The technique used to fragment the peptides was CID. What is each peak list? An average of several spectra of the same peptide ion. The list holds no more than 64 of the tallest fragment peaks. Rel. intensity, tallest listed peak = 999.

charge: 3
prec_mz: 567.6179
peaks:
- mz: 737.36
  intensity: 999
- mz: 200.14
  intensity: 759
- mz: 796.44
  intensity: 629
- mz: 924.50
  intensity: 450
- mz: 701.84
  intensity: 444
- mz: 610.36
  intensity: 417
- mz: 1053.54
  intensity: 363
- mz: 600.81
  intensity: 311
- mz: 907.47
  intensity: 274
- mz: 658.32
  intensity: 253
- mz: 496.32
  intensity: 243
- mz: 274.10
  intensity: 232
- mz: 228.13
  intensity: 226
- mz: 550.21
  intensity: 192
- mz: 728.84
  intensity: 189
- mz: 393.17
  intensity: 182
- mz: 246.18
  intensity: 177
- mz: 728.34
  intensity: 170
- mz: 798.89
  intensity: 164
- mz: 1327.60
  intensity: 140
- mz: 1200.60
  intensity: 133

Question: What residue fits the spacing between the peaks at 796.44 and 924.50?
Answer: It works out to 128.06, which fits glutamine (Q) (residue mass 128.06).

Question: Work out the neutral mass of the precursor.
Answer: From (m/z − 1.00728) × 3 we get 1699.832 Da.

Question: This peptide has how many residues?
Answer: 14 amino acid residues.

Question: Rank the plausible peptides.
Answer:
  NIASDFEQWNHLVK [99%]

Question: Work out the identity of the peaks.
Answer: a2 = 200.14 | b2 = 228.13 | y2 = 246.18 | int(ASD) = 274.10 | y4 = 496.32 | y9 2+ = 600.81 | y5 = 610.36 | y10 2+ = 658.32 | y11 2+ = 701.84 | y12-NH3 2+ = 728.84 | y12 2+ = 737.36 | y6 = 796.44 | y7-NH3 = 907.47 | y7 = 924.50 | y8 = 1053.54 | y9 = 1200.60

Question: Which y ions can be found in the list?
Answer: y2, y4, y5, y6, y7, y8, y9, y10, y11 and y12.